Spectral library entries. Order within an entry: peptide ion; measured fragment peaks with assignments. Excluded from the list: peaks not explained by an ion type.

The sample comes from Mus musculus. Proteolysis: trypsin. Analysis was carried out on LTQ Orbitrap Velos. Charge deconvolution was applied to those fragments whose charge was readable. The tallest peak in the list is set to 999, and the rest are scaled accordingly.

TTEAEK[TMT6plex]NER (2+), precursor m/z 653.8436
<peaks>
102.055 : 111 <E immonium>
112.088 : 71 <R-NH3 immonium>
158.093 : 60 <y1-NH3>
175.119 : 511 <y1>
185.093 : 254 <b2-H2O>
203.104 : 222 <b2>
230.172 : 262 <whole tag>
302.137 : 28 <internal-TEA>
304.164 : 55 <y2>
314.137 : 157 <b3-H2O>
332.147 : 57 <b3>
401.181 : 78 <y3-NH3>
403.185 : 46 <b4>
418.206 : 59 <y3>
558.349 : 28 <internal-AEK[TMT6plex]>
672.393 : 25 <internal-AEK[TMT6plex]N>
758.444 : 60 <y4-NH3>
775.467 : 138 <y4>
887.489 : 73 <y5-NH3>
889.489 : 51 <b6>
904.516 : 35 <y5>
958.524 : 82 <y6-NH3>
975.552 : 267 <y6>
1003.539 : 30 <b7>
1087.562 : 72 <y7-NH3>
1104.594 : 48 <y7>
1205.641 : 106 <y8>
1306.688 : 999 <parent>
</peaks>
Probability: 0.99

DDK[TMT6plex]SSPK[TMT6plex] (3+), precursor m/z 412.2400
<peaks>
157.061 : 54 <internal-SS-H2O>
175.072 : 22 <internal-SS>
203.067 : 134 <a2>
230.171 : 320 <whole tag>
231.062 : 123 <b2>
280.688 : 18 <y3^2>
294.664 : 63 <b3^2>
329.175 : 64 <b4-H2O^2>
338.178 : 17 <b4^2>
372.686 : 17 <b5-H2O^2>
376.276 : 232 <y1>
473.330 : 999 <y2>
502.832 : 32 <y5^2>
588.322 : 137 <b3>
657.340 : 51 <b4-H2O>
675.360 : 65 <b4>
762.386 : 23 <b5>
</peaks>
Probability: 0.95